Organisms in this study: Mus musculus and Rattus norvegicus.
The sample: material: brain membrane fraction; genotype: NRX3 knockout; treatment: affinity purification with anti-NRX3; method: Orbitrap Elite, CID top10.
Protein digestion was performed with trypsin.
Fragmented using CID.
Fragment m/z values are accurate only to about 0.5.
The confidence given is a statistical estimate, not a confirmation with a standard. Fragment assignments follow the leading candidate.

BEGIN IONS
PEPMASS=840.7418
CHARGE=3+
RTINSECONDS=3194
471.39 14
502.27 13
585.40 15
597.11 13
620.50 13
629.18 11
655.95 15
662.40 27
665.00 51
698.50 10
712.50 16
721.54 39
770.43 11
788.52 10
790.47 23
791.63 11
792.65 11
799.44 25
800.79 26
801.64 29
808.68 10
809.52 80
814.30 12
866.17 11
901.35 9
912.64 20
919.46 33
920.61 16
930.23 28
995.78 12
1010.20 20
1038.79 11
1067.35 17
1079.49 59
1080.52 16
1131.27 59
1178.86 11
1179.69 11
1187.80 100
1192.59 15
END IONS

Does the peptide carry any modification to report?
Yes, it is modified: carbamidomethylation on C15 and carbamidomethylation on C18.

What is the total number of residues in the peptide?
It contains 23 residues.

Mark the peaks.
502.27 → y5
662.40 → y6
790.47 → y7
919.46 → y8
1079.49 → y9
1192.59 → y10
665.00 → b13^2
721.54 → b14^2
801.64 → b15^2
866.17 → b16^2
930.23 → b17^2
1010.20 → b18^2
1067.35 → b20^2
1131.27 → b21^2
1187.80 → b22^2
620.50 → b12-18^2
655.95 → b13-18^2
712.50 → b14-18^2
1038.79 → b19^2 or y19-18^2
791.63 → y7 iso1
920.61 → y8 iso1
1080.52 → y9 iso1

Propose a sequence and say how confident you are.
GNVRPFPVTMTGAIC[Carbamidomethyl]EQC[Carbamidomethyl]GGQIK 0.99

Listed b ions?
b13, b14, b15, b16, b17, b18, b20, b21 and b22.